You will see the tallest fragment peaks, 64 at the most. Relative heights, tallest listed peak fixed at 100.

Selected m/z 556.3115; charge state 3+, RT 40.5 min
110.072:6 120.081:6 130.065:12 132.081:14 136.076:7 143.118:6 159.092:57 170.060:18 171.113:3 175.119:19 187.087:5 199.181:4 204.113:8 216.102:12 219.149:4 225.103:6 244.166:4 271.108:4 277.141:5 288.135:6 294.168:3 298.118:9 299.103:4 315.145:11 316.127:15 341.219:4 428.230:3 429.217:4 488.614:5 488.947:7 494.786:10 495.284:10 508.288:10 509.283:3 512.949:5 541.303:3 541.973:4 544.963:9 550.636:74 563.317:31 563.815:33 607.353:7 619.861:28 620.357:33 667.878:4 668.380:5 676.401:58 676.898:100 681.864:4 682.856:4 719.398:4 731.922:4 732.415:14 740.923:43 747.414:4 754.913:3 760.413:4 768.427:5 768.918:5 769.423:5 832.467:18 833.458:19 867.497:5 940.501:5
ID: WQ[+0.9840]LLHRPQVGYIR [98%]
Theoretical neutral mass: 1665.9103 Da | Precursor error: +1.4 ppm | Bond coverage: 9 of 12 | Organism: Homo sapiens | Neutral mass: 1665.913 Da
Fragment ions: 175.119 -> y1, 508.288 -> y4, 607.353 -> y5, 832.467 -> y7, 494.786 -> y8^2, 563.317 -> y9^2, 619.861 -> y10^2, 676.401 -> y11^2, 740.923 -> y12^2, 316.127 -> b2, 429.217 -> b3, 732.415 -> y12-NH3^2, 298.118 -> b2-H2O, 299.103 -> b2-NH3, 288.135 -> a2, 550.636 -> p-NH3^3, 294.168 -> internal-HR, 110.072 -> immonium H, 136.076 -> immonium Y, 159.092 -> immonium W, 495.284 -> y8^2 iso1, 563.815 -> y9^2 iso1, 620.357 -> y10^2 iso1

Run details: The sample comes from Homo sapiens. Peptides were produced with trypsin as the protease. The peptide ions were fragmented by HCD.